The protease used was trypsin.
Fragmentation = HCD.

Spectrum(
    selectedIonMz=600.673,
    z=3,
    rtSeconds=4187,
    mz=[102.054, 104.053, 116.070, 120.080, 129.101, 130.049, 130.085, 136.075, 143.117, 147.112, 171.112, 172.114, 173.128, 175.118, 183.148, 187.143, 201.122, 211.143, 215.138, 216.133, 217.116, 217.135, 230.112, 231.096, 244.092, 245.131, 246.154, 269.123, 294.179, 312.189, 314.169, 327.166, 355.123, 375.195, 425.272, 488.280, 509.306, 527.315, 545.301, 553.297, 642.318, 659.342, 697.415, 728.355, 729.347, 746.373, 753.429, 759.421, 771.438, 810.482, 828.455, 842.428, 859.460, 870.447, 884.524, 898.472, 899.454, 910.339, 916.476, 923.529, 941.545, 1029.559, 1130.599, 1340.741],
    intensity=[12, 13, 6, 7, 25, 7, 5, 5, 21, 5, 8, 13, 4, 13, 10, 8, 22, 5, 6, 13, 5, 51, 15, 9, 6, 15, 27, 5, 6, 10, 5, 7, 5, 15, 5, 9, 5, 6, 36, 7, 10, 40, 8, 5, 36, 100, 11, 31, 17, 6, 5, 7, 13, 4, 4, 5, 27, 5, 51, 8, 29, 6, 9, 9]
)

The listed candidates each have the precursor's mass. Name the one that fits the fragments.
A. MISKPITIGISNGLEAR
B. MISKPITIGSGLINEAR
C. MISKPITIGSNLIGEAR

Option A.

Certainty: near certain, 99%
Ion assignments: 102.054 imm(E), 104.053 imm(M), 143.117 int IG-CO, 171.112 int IG, 173.128 int IS-CO, 175.118 y1, 183.148 int PI-CO, 187.143 int IT-CO, 201.122 int IS, 211.143 int PI, 215.138 int IT, 216.133 int SK, 217.135 a2, 245.131 b2, 246.154 y2, 294.179 int PIT-H2O, 312.189 int PIT, 314.169 int LEA, 375.195 y3, 425.272 int PITI, 488.280 y4, 545.301 y5, 642.318 y6-NH3, 659.342 y6, 728.355 y7-H2O, 729.347 y7-NH3, 746.373 y7, 753.429 b7-H2O, 771.438 b7, 842.428 y8-NH3, 859.460 y8, 884.524 b8, 898.472 y9-H2O, 899.454 y9-NH3, 916.476 y9, 923.529 b9-H2O, 941.545 b9, 1029.559 y10, 1130.599 y11, 1340.741 y13